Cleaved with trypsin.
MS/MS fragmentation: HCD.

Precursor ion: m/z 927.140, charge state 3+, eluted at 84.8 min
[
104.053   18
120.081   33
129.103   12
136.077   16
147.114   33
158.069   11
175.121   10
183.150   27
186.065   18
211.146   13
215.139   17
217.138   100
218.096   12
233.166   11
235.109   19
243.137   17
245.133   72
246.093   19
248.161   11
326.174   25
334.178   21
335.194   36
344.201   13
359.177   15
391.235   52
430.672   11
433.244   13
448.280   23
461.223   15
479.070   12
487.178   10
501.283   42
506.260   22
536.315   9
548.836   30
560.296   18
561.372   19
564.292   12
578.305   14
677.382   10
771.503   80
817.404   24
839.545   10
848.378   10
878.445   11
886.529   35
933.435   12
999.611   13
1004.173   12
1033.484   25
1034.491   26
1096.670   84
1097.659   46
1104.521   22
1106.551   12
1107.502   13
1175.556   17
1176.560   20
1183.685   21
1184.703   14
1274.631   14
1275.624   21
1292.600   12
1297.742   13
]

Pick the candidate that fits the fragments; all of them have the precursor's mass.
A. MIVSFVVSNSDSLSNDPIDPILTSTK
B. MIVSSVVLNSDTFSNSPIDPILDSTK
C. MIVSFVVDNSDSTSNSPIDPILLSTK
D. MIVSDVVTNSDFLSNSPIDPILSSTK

The answer is MIVSFVVDNSDSTSNSPIDPILLSTK, option C.

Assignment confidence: 90%
Peak labels:
m/z 104.053: M immonium
m/z 120.081: F immonium
m/z 129.103: y1-H2O
m/z 147.114: y1
m/z 183.150: internal PI-CO
m/z 211.146: internal PI
m/z 217.138: a2
m/z 235.109: internal SF
m/z 245.133: b2
m/z 248.161: y2
m/z 326.174: internal PID
m/z 334.178: internal VSF
m/z 335.194: y3
m/z 344.201: b3
m/z 433.244: internal VSFV
m/z 448.280: y4
m/z 548.836: y10^2
m/z 560.296: b5-H2O
m/z 578.305: b5
m/z 677.382: b6
m/z 771.503: y7
m/z 886.529: y8
m/z 999.611: y9
m/z 1096.670: y10
m/z 1183.685: y11
m/z 1297.742: y12
Apparently also in the isolation window: NMITGAAQM[Oxidation]DGAIIVVAATDGQMPQTR, charge 3, m/z 926.12; its peaks: y1 175.121, b2 246.093, b3 359.177, y4 501.283, y7 817.404, y9 1033.484, y10 1104.521, y11 1175.556